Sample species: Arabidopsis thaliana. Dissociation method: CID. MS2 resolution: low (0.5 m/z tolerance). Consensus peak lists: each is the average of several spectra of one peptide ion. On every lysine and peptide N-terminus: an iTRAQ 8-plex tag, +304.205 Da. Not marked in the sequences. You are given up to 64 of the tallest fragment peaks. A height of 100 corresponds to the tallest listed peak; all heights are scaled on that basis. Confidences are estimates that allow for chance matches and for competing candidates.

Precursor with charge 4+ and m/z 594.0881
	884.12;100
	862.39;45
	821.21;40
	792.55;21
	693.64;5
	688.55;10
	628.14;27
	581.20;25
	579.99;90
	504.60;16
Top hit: EALDELSIMFEALKR (prob. 60%)
Peak labels:
b13++ 884.12
b5 862.39
y11++ 821.21
y10+++ 504.60